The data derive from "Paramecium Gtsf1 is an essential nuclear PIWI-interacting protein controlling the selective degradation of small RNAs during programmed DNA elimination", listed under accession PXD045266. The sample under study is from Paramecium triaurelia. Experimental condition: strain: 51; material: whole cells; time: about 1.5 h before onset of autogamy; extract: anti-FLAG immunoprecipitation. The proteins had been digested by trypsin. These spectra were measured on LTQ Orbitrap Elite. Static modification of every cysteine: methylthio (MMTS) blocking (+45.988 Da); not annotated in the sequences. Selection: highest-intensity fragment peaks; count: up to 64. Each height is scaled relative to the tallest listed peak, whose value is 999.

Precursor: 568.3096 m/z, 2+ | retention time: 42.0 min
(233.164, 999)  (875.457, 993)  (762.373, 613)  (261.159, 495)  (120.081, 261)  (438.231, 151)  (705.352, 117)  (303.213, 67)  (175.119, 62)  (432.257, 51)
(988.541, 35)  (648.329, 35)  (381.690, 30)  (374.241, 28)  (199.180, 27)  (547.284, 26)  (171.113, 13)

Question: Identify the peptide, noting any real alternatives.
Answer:
#1 FILGGTDEKR (prob. 99%)

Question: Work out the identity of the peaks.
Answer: [(233.16, "a2"), (875.46, "y8"), (762.37, "y7"), (261.16, "b2"), (120.08, "immonium F"), (438.23, "y8++"), (705.35, "y6"), (303.21, "y2"), (175.12, "y1"), (432.26, "y3"), (988.54, "y9"), (648.33, "y5"), (381.69, "y7++"), (374.24, "b3"), (547.28, "y4"), (171.11, "int(LG)")]

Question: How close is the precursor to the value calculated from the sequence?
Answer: The error is +1.2 ppm relative to the theoretical m/z of 568.3089.

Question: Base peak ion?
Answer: Peak at m/z 233.164, assigned a2: the first 2 residues (FI), charge 1+, minus CO.

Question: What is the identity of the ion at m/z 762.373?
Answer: m/z 762.373 corresponds to y7, i.e. the last 7 residues (GGTDEKR), charge 1+.